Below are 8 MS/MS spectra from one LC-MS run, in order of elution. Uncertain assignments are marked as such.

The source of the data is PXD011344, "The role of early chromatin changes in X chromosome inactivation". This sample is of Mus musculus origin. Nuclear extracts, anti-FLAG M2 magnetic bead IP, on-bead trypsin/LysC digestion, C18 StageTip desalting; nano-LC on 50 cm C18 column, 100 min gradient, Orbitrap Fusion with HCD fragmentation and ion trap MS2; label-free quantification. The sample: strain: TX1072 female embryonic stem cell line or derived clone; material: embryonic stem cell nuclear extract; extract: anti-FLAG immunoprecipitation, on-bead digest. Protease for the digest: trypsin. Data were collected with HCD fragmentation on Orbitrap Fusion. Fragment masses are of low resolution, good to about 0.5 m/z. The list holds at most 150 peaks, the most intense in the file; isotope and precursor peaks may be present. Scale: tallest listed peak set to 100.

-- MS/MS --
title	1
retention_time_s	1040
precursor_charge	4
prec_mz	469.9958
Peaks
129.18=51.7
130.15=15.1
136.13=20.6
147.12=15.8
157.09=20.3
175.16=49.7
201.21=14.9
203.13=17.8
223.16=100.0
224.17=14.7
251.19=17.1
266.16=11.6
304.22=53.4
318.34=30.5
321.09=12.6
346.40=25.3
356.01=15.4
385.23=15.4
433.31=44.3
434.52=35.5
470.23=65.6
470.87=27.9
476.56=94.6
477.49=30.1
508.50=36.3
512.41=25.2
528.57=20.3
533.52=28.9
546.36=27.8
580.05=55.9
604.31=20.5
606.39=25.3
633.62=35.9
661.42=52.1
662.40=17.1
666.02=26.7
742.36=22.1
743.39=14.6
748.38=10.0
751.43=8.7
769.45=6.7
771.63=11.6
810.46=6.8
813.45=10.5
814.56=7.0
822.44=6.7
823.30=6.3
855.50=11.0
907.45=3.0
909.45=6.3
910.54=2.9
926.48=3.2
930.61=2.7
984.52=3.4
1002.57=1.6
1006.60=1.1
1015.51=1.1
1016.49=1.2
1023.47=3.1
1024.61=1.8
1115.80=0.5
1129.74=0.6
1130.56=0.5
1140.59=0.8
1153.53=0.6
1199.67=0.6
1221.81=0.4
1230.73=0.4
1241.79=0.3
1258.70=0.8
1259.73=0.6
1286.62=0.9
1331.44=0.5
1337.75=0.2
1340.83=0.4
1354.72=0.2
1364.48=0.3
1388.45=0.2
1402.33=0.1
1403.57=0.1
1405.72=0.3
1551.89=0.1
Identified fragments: none made
Peptide: no confident match

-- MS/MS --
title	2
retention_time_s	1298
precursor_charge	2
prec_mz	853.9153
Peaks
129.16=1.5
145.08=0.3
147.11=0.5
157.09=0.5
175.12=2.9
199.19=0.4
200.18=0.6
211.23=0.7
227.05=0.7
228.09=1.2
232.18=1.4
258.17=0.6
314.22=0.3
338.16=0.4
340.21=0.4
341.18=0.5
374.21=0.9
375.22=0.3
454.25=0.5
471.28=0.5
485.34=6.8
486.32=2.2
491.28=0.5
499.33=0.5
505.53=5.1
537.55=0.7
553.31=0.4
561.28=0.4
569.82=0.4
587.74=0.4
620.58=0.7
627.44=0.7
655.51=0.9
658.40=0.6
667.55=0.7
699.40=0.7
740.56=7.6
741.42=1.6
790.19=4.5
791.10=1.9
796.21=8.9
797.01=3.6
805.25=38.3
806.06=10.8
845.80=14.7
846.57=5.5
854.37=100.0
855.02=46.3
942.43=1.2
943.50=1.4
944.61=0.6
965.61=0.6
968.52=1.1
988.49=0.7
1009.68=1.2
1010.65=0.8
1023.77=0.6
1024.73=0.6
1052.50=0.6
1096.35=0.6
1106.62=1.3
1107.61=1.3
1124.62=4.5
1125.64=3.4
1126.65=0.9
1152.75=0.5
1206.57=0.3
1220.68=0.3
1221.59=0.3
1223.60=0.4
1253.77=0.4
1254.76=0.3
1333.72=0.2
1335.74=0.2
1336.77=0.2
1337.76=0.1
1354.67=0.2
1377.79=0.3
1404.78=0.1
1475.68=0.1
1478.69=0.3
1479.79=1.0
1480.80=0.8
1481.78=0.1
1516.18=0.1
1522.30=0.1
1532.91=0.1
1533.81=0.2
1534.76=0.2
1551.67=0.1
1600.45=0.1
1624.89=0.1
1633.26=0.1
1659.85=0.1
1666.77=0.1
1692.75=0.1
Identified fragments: none made
Peptide: no confident match

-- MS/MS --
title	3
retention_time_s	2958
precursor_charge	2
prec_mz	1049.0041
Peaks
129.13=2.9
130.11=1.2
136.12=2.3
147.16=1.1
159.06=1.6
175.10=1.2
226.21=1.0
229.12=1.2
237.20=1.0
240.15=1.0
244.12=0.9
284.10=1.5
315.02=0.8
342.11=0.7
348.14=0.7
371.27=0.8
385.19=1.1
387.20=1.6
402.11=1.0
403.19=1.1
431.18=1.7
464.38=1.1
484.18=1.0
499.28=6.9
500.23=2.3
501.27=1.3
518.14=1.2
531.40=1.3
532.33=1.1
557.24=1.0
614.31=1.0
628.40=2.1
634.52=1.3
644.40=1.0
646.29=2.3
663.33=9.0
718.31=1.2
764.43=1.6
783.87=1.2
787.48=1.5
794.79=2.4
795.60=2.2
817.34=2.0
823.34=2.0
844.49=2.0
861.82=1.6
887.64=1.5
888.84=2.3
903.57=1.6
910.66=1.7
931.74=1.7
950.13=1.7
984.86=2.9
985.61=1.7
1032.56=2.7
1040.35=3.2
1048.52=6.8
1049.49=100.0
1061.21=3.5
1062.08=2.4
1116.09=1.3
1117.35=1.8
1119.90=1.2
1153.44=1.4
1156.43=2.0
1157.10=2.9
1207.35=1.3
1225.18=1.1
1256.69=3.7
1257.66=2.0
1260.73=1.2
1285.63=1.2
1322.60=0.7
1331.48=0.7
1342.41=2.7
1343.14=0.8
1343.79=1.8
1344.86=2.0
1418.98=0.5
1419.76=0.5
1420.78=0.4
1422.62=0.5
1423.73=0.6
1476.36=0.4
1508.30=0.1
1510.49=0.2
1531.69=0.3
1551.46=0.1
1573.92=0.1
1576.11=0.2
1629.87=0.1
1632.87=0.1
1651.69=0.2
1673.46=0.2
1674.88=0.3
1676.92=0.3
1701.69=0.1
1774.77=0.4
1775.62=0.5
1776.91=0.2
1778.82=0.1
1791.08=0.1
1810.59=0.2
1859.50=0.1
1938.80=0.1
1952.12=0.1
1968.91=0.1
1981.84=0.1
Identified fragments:
* 147.16 = y1 +K
* 531.40 = y4 +RLD
* 644.40 = y5 +I
* 844.49 = y7 +AE
* 1256.69 = y11
* 1343.79 = y12 +S
* 787.48 = y14^2+ +DD
* 1674.88 = y15 +T
* 1775.62 = y16 +T
* 159.06 = b2 +GT
* 129.13 = y1-18
* 244.12 = y2-18
* 663.33 = y12-18^2+
* 823.34 = b8-18
* 1040.35 = parent-18^2+
* 136.12 = imm(Y)
* 1257.66 = y11 isotope
Peptide: GTYTTDDSPSDIAEIRLDK
Confidence: 80%

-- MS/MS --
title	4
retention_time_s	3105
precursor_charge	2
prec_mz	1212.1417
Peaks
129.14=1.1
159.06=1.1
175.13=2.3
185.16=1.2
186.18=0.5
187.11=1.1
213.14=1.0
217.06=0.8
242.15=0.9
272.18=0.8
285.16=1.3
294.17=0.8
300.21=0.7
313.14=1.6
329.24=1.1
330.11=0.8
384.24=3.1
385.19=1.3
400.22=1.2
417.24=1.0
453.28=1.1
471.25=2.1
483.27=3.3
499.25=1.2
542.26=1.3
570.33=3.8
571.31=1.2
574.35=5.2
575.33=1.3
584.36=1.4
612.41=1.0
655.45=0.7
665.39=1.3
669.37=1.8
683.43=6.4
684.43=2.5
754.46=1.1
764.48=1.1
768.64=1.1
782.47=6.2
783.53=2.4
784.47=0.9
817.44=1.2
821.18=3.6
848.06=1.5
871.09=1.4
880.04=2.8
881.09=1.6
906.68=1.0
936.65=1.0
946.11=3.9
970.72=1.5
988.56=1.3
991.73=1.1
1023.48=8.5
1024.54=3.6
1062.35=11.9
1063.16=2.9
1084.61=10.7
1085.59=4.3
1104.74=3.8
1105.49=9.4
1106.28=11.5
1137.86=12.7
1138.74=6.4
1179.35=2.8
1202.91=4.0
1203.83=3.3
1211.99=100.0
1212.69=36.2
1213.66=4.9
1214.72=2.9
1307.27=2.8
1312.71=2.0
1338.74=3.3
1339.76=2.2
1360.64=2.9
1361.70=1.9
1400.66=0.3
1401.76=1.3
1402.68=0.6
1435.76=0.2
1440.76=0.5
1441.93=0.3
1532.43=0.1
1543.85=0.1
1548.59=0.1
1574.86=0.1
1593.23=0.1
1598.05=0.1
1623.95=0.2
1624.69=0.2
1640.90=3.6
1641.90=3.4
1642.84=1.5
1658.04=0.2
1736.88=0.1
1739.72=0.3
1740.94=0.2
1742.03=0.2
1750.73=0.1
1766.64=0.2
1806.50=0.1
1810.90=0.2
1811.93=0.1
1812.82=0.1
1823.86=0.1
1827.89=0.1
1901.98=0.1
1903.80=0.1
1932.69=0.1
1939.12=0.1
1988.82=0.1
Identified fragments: none made
Peptide: no confident match

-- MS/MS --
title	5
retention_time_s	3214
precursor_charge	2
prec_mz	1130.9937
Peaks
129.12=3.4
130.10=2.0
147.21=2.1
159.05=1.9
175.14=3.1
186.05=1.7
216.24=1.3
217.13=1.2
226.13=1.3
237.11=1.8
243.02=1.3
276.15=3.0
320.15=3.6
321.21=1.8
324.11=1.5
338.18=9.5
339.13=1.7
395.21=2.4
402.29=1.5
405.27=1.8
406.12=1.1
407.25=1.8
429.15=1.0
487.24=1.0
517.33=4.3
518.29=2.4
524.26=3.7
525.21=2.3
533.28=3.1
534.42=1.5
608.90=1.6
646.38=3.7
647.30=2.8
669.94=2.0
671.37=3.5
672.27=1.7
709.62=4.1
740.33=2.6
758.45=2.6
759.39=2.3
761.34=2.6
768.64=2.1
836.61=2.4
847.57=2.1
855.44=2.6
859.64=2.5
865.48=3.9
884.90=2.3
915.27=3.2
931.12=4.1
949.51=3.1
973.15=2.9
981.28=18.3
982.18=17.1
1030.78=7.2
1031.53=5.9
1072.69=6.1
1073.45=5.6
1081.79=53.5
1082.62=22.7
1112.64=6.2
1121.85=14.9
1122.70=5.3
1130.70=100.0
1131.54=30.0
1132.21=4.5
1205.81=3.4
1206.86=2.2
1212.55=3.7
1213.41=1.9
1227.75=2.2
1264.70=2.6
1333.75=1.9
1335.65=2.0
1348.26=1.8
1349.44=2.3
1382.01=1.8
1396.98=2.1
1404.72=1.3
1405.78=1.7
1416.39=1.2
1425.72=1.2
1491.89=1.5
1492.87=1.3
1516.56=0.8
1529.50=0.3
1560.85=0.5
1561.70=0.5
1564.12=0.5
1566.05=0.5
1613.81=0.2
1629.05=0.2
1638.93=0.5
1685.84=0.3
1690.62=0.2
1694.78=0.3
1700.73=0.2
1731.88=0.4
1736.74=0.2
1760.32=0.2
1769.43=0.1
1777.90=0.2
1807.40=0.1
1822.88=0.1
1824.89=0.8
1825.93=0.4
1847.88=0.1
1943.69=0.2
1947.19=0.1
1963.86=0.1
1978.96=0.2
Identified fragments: none made
Peptide: no peptide assigned

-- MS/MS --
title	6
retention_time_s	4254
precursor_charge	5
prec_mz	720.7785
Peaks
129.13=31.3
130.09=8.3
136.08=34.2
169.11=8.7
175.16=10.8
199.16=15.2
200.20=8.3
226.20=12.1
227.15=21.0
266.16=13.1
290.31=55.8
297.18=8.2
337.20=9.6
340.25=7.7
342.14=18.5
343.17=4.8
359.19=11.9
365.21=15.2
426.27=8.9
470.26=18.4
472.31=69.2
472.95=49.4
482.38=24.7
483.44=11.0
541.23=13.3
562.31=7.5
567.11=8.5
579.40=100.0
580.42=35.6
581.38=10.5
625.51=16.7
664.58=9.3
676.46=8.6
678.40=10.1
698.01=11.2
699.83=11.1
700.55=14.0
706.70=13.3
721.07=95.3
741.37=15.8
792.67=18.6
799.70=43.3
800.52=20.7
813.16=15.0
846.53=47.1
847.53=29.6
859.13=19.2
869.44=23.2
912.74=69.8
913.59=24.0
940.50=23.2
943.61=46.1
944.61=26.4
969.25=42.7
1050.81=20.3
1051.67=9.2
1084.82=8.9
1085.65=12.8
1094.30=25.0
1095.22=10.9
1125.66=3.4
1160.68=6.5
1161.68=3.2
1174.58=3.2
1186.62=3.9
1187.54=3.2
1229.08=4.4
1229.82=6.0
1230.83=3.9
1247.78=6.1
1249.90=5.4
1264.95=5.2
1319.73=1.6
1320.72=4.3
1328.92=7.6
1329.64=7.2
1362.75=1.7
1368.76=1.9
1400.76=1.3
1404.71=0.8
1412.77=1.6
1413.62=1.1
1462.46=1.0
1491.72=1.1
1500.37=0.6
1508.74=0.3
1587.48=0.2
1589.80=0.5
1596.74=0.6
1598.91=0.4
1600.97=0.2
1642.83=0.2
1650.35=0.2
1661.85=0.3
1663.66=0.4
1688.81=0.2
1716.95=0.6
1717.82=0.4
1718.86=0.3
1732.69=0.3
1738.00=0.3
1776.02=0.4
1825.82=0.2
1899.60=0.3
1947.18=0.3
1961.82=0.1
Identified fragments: none made
Peptide: none found

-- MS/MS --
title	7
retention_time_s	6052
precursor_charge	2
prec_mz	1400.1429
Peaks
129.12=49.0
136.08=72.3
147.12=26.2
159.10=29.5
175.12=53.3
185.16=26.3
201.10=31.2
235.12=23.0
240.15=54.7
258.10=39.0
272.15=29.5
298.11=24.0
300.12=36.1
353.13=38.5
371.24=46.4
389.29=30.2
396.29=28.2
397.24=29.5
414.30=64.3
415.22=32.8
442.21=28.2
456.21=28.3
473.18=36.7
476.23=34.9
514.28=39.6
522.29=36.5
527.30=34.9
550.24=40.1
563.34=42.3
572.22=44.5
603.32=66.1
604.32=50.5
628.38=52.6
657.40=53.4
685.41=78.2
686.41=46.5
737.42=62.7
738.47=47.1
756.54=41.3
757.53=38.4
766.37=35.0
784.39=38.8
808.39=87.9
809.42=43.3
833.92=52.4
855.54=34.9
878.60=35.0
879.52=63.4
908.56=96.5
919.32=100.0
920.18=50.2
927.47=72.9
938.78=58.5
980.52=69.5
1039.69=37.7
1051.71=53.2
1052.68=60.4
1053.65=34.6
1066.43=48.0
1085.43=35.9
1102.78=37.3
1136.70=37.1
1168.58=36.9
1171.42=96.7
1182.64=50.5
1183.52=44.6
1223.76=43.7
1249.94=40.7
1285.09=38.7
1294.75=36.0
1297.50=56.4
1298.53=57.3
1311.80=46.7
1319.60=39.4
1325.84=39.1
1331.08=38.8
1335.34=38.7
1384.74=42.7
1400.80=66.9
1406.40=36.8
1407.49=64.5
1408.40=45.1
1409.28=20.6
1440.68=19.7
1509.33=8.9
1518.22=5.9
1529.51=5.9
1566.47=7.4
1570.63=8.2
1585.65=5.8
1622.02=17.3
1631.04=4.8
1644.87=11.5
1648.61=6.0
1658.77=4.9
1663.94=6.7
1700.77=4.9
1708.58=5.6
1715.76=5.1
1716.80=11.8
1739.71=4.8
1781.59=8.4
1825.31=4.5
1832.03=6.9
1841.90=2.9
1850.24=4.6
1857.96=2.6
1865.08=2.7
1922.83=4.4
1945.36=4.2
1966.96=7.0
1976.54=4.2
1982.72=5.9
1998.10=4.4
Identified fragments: none made
Peptide: unknown

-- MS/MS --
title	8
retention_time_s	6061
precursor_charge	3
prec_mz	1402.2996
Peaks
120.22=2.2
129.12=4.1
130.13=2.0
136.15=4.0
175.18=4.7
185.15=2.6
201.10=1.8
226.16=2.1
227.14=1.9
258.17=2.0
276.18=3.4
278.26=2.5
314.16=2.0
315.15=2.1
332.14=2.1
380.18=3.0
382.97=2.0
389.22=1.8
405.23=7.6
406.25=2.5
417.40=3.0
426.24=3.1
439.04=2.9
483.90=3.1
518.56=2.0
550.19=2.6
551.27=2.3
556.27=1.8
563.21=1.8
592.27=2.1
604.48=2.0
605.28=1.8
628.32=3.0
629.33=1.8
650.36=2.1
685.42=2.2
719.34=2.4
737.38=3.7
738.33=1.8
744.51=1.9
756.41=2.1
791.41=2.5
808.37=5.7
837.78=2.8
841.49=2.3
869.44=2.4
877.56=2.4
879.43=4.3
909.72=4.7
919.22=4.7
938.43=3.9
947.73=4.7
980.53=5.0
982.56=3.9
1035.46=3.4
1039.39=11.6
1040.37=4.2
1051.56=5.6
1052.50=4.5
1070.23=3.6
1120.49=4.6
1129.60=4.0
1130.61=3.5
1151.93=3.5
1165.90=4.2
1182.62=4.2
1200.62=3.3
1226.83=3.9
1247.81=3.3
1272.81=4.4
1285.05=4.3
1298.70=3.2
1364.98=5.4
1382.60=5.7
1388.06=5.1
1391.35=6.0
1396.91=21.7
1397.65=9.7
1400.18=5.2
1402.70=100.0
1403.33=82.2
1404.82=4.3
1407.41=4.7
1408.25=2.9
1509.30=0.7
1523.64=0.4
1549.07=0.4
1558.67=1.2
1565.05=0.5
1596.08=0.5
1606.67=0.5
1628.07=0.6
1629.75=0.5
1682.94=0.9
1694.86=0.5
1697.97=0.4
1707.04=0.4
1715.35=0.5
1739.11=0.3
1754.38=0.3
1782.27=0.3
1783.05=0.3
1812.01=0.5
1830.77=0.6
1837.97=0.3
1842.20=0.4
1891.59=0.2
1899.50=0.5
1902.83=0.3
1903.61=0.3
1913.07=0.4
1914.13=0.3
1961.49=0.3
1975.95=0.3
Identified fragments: none made
Peptide: no peptide assigned